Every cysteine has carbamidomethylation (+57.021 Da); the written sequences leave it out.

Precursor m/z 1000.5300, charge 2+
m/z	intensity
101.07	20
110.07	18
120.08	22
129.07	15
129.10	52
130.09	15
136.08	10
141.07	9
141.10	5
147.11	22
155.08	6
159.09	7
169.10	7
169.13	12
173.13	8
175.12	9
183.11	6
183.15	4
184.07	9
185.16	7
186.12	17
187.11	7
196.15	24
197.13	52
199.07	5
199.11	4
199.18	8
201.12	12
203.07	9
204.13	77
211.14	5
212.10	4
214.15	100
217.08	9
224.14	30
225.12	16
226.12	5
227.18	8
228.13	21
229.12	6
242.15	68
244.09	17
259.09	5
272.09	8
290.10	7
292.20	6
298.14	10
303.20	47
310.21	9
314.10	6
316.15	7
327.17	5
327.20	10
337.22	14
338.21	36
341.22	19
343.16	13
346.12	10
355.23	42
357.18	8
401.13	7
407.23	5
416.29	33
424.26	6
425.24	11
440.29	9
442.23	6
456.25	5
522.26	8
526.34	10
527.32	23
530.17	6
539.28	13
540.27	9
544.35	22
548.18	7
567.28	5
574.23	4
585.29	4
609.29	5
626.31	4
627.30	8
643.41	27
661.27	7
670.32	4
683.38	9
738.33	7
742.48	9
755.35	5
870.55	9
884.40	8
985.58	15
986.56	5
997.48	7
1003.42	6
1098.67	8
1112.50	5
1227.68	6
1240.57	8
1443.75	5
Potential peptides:
* QLLSDSEELDQVVQLVGK | 99%
Elemental formula: C86H146N22O32 | Theoretical neutral mass: 1999.0474 Da | Precursor mass error: -1.0 ppm | Matched intensity: 72% | Backbone bonds with an ion: 11 of 17 | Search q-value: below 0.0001 | Source protein: V-type proton ATPase catalytic subunit A (vma-1, P11592) | Precursor neutral mass: 1999.045 Da | Order not shown by the fragments: Q1-L2, S4-L9
Fragment ions: 101.07 is a1; 129.10 is y1-H2O; 130.09 is y1-NH3; 147.11 is y1; 173.13 is LS-CO internal; 183.11 is LS-H2O internal; 186.12 is y2-H2O; 187.11 is y2-NH3; 199.07 is SE-H2O internal; 199.18 is LL-CO internal; 201.12 is LS internal; 203.07 is SD internal; 204.13 is y2; 214.15 is a2; 217.08 is SE internal; 224.14 is b2-H2O; 225.12 is b2-NH3; 227.18 is LL internal; 228.13 is QV internal; 229.12 is LD internal; 242.15 is b2; 244.09 is DQ internal; 259.09 is EE internal; 272.09 is SDS-H2O internal; 290.10 is SDS internal; 298.14 is LSD-H2O internal; 303.20 is y3; 316.15 is LSD internal; 327.20 is QVV internal; 337.22 is b3-H2O; 338.21 is b3-NH3; 341.22 is VQL internal; 343.16 is DQV internal; 346.12 is SEE internal; 355.23 is b3; 357.18 is LDQ internal; 416.29 is y4; 424.26 is b4-H2O; 425.24 is b4-NH3; 440.29 is VVQL internal; 442.23 is DQVV internal; 456.25 is LDQV internal; 527.32 is y5-NH3; 539.28 is b5-H2O; 540.27 is b5-NH3; 544.35 is y5; 626.31 is b6-H2O; 627.30 is b6-NH3; 643.41 is y6; 742.48 is y7; 870.55 is y8; 884.40 is b8-H2O; 985.58 is y9; 997.48 is b9-H2O; 1112.50 is b10-H2O; 1240.57 is b11-H2O

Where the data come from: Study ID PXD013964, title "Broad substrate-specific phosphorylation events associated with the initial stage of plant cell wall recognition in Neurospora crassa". The sample comes from Neurospora crassa. Sample details: strain: FGSC 2489; genotype: wild type; medium: Vogel's salts, pre-grown on 2% sucrose; treatment: D-galacturonic acid + L-rhamnose; dose: 1 mM each; time: 2 minute. The proteins had been digested by trypsin. Analysis was carried out on Q Exactive.